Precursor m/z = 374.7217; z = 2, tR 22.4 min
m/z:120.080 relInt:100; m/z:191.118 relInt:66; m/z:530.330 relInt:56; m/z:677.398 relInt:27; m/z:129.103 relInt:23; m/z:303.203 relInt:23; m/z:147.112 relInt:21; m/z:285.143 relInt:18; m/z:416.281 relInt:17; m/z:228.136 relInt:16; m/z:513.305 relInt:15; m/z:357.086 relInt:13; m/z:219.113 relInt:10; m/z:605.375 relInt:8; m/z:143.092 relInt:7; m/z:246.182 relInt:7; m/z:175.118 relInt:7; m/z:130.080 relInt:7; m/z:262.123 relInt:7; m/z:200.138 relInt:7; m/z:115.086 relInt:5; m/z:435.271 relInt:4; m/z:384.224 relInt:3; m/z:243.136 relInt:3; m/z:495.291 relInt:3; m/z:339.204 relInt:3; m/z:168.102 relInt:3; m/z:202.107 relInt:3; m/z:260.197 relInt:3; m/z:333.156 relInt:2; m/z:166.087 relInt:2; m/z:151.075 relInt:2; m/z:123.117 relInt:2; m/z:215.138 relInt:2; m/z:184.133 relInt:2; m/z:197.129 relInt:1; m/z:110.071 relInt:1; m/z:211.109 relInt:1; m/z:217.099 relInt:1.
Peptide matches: {"AFGGGVLK": 0.98}
Chemical formula: C35H57N9O9
Calculated monoisotopic mass: 747.4279 Da
Precursor error: +1.2 ppm
Share of listed intensity explained: 65%
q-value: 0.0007
Stretches of unproven order: G5-V6
Ion assignments: 120.080 -> imm. F, 191.118 -> a2, 530.330 -> y6, 677.398 -> y7, 129.103 -> y1-H2O, 147.112 -> y1, 513.305 -> y6-NH3, 219.113 -> b2, 339.204 -> y7^2+, 260.197 -> y2, 333.156 -> b4

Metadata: Digest: trypsin.